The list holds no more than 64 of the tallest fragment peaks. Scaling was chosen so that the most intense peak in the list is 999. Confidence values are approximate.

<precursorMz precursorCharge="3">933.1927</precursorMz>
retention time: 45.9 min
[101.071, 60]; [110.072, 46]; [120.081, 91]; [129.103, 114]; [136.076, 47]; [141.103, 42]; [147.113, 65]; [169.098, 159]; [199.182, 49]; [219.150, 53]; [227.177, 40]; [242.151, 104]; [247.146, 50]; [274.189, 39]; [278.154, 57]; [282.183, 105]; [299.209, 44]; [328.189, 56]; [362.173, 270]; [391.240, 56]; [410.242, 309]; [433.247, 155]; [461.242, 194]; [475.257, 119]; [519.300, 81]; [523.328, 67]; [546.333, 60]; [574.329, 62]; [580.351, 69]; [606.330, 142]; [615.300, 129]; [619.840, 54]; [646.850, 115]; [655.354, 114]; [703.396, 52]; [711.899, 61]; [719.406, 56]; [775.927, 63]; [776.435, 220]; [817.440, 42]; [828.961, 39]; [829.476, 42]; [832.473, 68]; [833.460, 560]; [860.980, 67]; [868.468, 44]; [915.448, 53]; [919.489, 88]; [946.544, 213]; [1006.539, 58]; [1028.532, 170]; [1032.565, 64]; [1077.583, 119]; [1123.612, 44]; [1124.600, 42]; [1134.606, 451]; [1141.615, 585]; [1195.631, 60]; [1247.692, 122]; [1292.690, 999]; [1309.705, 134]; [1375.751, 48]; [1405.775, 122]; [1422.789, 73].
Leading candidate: ILNSVKDEEIPALQLGMIGGISGALMK
Reliability: probable
Modifications: none
Precursor mass error: +15.5 ppm
Share of listed intensity explained: 74%
Bond coverage: 17 of 26
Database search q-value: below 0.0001
Observed mass: 2796.556 Da
Order not fixed by the main ion series: N3-E9, G20-I21, G23-A24
What each peak is: 101.071 -> imm. Q, 129.103 -> y1-H2O, 141.103 -> int PA-CO, 147.113 -> y1, 169.098 -> int PA, 199.182 -> a2, 227.177 -> b2, 242.151 -> int LQ, 278.154 -> y2, 282.183 -> int IPA, 391.240 -> y3, 410.242 -> b4-H2O, 519.300 -> y5, 523.328 -> int PALQL, 580.351 -> int PALQLG, 606.330 -> y6, 619.840 -> b11^2, 655.354 -> b12^2, 711.899 -> b13^2, 775.927 -> b14^2, 776.435 -> y8, 828.961 -> y17^2, 832.473 -> b15^2, 833.460 -> y9, 860.980 -> b16^2, 946.544 -> y10, 1028.532 -> b9, 1077.583 -> y11, 1123.612 -> b10-H2O, 1134.606 -> y12, 1141.615 -> b10, 1195.631 -> b24-NH3^2, 1247.692 -> y13, 1292.690 -> b12-NH3, 1309.705 -> b12, 1375.751 -> y14, 1405.775 -> b13-NH3, 1422.789 -> b13
Probably mixed in: FVDVLPYLNTSESLLR (2+, m/z 933.51): 247.146 -> b2, 362.173 -> b3, 461.242 -> b4, 574.329 -> b5, 919.489 -> y8

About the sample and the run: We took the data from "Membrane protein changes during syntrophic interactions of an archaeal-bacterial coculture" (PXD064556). The study covers Nitratidesulfovibrio vulgaris str. Hildenborough and Methanococcus maripaludis S2. Recorded for this sample: material: whole cells; medium: CCMA medium, anaerobic, 37 °C; time: stationary phase. Enzyme used for proteolysis: trypsin. MS instrument: Orbitrap Exploris 480 | fragmentation: HCD.